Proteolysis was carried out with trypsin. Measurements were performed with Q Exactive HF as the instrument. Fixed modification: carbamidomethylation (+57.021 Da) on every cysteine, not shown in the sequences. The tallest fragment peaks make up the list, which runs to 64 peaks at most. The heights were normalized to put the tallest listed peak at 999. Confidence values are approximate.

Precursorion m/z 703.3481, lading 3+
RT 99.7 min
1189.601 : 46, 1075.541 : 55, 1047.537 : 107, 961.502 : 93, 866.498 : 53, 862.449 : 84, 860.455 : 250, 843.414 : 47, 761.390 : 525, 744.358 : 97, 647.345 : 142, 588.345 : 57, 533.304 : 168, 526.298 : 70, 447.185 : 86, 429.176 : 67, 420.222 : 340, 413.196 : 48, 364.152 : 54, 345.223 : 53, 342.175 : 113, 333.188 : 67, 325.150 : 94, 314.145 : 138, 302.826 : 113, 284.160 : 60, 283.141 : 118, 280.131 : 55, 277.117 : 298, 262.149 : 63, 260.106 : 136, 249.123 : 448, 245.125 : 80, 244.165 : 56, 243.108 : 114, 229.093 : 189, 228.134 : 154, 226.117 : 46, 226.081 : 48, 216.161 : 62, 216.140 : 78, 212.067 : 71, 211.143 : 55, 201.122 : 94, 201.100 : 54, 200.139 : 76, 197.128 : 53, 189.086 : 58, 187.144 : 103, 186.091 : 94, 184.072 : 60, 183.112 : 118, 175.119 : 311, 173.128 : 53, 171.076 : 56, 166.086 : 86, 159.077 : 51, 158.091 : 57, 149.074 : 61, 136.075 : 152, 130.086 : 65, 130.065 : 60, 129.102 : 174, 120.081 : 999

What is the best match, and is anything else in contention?
FESTINNLNNTVNNLSASR [0.99]

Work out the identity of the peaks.
120.081 [imm(F)] | 158.091 [y1-17] | 159.077 [int. SA] | 171.076 [int. ST-18] | 173.128 [int. TV-28] | 175.119 [y1] | 183.112 [int. TV-18] | 189.086 [int. ST] | 200.139 [int. IN-28] | 201.100 [int. NN-28] | 201.122 [int. TV] | 228.134 [int. IN] | 229.093 [int. NN] | 245.125 [y2-17] | 249.123 [a2] | 262.149 [y2] | 277.117 [b2] | 333.188 [y3] | 342.175 [int. INN] | 364.152 [b3] | 420.222 [y4] | 447.185 [b4-18] | 533.304 [y5] | 647.345 [y6] | 744.358 [y7-17] | 761.390 [y7] | 860.455 [y8] | 961.502 [y9] | 1075.541 [y10] | 1189.601 [y11]

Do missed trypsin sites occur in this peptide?
No missed sites.